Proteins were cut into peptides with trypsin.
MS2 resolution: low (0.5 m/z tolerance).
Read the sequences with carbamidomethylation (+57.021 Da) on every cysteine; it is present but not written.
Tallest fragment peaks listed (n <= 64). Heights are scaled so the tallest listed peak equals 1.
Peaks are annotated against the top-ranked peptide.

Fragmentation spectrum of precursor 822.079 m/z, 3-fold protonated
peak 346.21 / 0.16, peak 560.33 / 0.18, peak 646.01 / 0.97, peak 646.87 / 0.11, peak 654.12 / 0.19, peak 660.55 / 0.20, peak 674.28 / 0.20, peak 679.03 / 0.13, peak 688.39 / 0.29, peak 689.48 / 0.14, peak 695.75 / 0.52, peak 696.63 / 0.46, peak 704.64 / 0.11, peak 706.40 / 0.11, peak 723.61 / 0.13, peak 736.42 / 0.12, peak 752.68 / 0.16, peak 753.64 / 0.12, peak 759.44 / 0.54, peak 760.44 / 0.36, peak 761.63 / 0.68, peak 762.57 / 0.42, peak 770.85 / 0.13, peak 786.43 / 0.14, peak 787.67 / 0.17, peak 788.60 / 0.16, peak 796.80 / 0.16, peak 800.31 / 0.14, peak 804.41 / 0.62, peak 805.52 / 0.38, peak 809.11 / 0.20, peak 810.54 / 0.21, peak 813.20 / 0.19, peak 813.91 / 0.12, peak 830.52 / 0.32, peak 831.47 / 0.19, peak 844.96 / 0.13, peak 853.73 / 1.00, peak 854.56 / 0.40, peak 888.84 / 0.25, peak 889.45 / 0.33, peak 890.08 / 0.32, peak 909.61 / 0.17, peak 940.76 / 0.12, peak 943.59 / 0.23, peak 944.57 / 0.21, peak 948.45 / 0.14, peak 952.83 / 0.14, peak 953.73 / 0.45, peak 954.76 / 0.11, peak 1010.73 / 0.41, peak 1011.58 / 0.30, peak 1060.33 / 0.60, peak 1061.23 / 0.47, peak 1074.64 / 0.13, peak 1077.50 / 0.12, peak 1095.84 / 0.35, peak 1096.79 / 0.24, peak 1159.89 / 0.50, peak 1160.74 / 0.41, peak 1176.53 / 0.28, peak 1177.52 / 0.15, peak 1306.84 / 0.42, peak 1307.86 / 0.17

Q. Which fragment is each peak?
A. y3 = 346.21; y5 = 560.33; b12(2+) = 660.55; b19(3+) = 674.28; y6 = 688.39; y6 isotope = 689.48; b13(2+) = 695.75; y7 = 759.44; b14(2+) = 761.63; a7 = 786.43; b15-H2O(2+) = 809.11; y8 = 830.52; y8 isotope = 831.47; b16(2+) = 853.73; b17(2+) = 888.84; y9 = 943.59; y18(2+) = 948.45; b19(2+) = 1010.73; b20(2+) = 1060.33; y10 = 1074.64; b21(2+) = 1095.84; b22(2+) = 1159.89

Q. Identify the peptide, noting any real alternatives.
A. VKADRDESSPYAAMLAAQDVAQK, probability 0.99

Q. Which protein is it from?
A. Small ribosomal subunit protein uS11 (RPS14, P46295), residues 64 to 86.